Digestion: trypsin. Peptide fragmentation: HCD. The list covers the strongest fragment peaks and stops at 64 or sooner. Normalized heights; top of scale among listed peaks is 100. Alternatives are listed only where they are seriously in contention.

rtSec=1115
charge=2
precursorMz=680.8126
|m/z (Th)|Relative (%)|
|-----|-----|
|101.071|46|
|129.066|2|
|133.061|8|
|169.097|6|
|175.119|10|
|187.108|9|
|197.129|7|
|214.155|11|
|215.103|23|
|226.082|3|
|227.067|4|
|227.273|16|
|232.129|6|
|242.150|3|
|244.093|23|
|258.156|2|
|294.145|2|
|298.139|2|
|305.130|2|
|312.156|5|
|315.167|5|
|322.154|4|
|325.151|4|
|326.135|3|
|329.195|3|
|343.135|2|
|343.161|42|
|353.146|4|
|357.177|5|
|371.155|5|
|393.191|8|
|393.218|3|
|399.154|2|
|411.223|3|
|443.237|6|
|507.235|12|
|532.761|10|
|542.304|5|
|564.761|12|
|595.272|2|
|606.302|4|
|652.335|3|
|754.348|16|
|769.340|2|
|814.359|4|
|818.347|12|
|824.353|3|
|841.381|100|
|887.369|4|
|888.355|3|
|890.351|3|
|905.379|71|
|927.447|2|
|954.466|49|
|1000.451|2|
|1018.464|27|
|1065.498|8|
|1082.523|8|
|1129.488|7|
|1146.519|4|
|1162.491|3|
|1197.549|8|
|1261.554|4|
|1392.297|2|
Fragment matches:
  175.12 y1
  322.15 y2
  393.19 y3
  507.24 y4
  606.30 y5
  818.35 y7
  905.38 y8
  1018.46 y9
  1146.52 y10
  1261.55 y11
  215.10 b2
  343.16 b3
  258.16 y2-CH4SO
  305.13 y2-NH3
  329.20 y3-CH4SO
  443.24 y4-CH4SO
  542.30 y5-CH4SO
  754.35 y7-CH4SO
  841.38 y8-CH4SO
  887.37 y8-H2O
  888.36 y8-NH3
  954.47 y9-CH4SO
  1000.45 y9-H2O
  1082.52 y10-CH4SO
  1129.49 y10-NH3
  564.76 y10-H2O 2+
  1197.55 y11-CH4SO
  325.15 b3-H2O
  326.14 b3-NH3
  187.11 a2
  315.17 a3
  214.16 int QL-CO
  242.15 int QL
  244.09 int DQ
  298.14 int LSN(-17.03)
  357.18 int DQL
  399.15 int SN(-17.03)DV
  101.07 immonium Q
Peptide: VDQLSN(-17.03)DVNAM(+15.99)R
Probability: 0.75
Also possible: other, probability 0.25